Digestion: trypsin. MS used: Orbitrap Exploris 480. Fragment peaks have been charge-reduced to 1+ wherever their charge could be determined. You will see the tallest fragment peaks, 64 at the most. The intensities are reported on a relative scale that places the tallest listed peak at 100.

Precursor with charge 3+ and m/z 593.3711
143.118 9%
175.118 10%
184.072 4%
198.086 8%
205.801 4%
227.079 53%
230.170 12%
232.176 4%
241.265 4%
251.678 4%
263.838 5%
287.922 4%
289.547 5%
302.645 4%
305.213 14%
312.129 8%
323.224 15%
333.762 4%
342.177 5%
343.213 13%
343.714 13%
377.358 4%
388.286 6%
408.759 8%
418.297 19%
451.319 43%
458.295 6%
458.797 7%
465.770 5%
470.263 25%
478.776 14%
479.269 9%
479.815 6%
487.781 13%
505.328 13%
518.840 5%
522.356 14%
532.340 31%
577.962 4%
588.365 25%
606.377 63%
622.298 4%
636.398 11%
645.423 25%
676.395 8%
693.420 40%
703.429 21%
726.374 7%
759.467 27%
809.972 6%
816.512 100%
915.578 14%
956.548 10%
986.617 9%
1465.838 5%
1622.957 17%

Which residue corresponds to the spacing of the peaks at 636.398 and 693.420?
Observed 57.022, residue mass 57.021, matched to glycine (G).

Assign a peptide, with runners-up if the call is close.
(tmtpro)-LSTPLVAVGNAK(tmtpro)
Confidence: 0.99
Alternative assignments: nothing close

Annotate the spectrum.
305.213 [cleaved tag] | 342.177 [internal AVGN] | 418.297 [b1] | 451.319 [y1] | 505.328 [b2] | 522.356 [y2] | 588.365 [b3-H2O] | 606.377 [b3] | 636.398 [y3] | 676.395 [y4-NH3] | 693.420 [y4] | 703.429 [b4] | 816.512 [b5] | 915.578 [b6] | 986.617 [b7]

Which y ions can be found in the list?
y1, y2, y3 and y4.

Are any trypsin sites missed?
Zero missed sites.